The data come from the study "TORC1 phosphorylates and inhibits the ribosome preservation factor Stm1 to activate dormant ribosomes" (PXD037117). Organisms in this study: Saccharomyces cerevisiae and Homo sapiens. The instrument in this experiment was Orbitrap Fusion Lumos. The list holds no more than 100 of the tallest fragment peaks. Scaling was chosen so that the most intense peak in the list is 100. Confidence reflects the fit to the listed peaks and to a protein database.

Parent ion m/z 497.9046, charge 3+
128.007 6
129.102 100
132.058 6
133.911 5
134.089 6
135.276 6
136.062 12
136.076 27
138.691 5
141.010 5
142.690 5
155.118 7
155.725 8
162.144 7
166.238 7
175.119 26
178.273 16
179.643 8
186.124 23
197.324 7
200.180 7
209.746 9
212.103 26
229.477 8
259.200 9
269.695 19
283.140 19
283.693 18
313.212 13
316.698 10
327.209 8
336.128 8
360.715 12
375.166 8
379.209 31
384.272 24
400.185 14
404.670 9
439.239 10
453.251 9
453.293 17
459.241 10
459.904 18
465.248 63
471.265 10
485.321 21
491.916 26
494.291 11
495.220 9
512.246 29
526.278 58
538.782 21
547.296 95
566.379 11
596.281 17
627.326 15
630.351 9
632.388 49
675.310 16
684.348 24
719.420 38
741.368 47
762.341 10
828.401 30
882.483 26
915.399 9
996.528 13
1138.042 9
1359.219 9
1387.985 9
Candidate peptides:
- DGKPNYSFS[+79.9663]LKR, probability 99%
Modified residues: phosphorylation on S9; Elemental formula: C63H99N18O22P; Monoisotopic mass: 1490.6919 Da; Matched intensity: 37%; Bonds covered: 5 of 11; Neutral mass: 1490.692 Da; Order not shown by the fragments: D1-K3, P4-N5, F8-K11
Fragment assignments: {"imm. Y": 136.076, "y1": 175.119, "b3-H2O": 283.140, "y5-H3PO4^2+": 316.698, "int. PNY": 375.166, "parent-H3PO4^3+": 465.248, "y4-H3PO4": 485.321, "b5-NH3": 495.220, "b5": 512.246, "y9-H3PO4^2+": 547.296, "y9^2+": 596.281, "y5-H3PO4": 632.388, "b6": 675.310, "y6-H3PO4": 719.420, "b7": 762.341, "y7-H3PO4": 882.483, "y8-H3PO4": 996.528}